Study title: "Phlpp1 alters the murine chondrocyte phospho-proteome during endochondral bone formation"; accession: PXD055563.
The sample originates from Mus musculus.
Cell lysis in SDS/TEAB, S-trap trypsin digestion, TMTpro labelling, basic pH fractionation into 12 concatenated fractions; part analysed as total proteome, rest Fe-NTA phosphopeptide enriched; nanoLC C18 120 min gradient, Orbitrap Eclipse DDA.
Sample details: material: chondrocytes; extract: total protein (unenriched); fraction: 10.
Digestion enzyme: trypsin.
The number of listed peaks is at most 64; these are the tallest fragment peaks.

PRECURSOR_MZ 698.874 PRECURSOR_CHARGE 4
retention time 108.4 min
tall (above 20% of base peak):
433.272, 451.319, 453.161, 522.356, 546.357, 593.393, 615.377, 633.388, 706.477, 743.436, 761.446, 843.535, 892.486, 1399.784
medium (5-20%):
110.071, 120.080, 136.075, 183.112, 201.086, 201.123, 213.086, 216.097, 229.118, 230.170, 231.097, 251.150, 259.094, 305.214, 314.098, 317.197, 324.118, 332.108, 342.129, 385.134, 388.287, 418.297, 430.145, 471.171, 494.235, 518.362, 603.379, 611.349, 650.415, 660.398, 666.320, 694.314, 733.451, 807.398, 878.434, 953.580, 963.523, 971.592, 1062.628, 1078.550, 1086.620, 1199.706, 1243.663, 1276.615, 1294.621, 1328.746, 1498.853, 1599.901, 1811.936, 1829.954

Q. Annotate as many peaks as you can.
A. 761.446: b(4), 433.272: b(1), 593.393: y(3), 451.319: y(1), 546.357: b(2), 615.377: b(3)-H2O, 706.477: y(4), 522.356: y(2), 743.436: b(4)-H2O, 1399.784: y(10), 892.486: b(5), 633.388: b(3), 843.535: y(5), 305.214: tag ion, 110.071: Imm-H, 1086.620: y(7), 733.451: a(4), 963.523: b(6), 1199.706: y(8), 1498.853: y(11), 1078.550: b(7), 518.362: a(2), 1276.615: b(9)-H2O, 494.235: internal-LDQH, 216.097: internal-SQ, 314.098: internal-DDT-H2O, 971.592: y(6), 1328.746: y(9), 1599.901: y(12), 251.150: internal-HL, 1294.621: b(9), 229.118: internal-LD, 1829.954: y(14), 201.123: internal-IS, 201.086: internal-AE, 183.112: internal-IS-H2O, 1811.936: y(14)-H2O, 332.108: internal-DDT

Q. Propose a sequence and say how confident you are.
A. (+304.21)-QISQMADDTVAELDQHLAAK(+304.21) (confidence 0.99)

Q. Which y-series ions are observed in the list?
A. y1, y2, y3, y4, y5, y6, y7, y8, y9, y10, y11, y12 and y14.